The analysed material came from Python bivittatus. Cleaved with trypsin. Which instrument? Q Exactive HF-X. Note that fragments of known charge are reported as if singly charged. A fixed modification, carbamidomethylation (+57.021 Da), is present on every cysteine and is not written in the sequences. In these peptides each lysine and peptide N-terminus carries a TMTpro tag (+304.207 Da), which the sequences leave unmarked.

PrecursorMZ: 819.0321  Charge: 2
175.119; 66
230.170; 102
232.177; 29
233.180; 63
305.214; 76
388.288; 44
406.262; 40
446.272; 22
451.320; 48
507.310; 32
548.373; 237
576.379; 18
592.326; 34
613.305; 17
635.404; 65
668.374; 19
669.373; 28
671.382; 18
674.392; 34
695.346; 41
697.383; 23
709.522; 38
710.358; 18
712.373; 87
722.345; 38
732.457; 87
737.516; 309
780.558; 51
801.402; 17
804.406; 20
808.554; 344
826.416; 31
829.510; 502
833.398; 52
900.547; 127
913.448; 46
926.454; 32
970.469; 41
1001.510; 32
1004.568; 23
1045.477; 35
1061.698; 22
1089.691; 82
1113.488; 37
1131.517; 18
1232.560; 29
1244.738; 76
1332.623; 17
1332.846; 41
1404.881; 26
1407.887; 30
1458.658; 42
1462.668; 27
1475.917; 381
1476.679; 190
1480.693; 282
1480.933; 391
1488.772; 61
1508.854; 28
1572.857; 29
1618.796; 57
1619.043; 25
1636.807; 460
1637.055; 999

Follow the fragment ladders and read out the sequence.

The precursor is at m/z 819.0321, its charge is 2+, and its neutral mass is 1636.050 Da.

y series, read from the C-terminus, starting from water plus a proton (19.018):
y1 451.320: +432.302 = K(+304.21)
y2 548.373: +97.053 = P
y3 635.404: +87.031 = S
y4 732.457: +97.053 = P
y5 829.510: +97.053 = P
y6 900.547: +71.037 = A
From the final y ion to the full peptide (MH+): 736.51 = K(+304.21) with the terminal +304.21

b series | from N-terminus | start H+ (1.007):
b1 737.516: +736.509 = K(+304.21) with the terminal +304.21
b2 808.554: +71.038 = A
b ion 1089.691: +281.137 = residues not identified by this step
Delta mass, final b ion to full peptide (MH+ minus water): 529.36 = a gap that may be K(+304.21) + P (this step gives no order)

The match is the peptide KAPPSPK. Its calculated mass is 1636.049 Da.

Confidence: secure
Fragment annotation: 305.214 (cleaved tag) | 451.320 (y1+) | 548.373 (y2+) | 635.404 (y3+) | 709.522 (a1+) | 732.457 (y4+) | 737.516 (b1+) | 780.558 (a2+) | 808.554 (b2+) | 829.510 (y5+) | 900.547 (y6+) | 1061.698 (a5+) | 1089.691 (b5+) | 1637.055 (precursor+)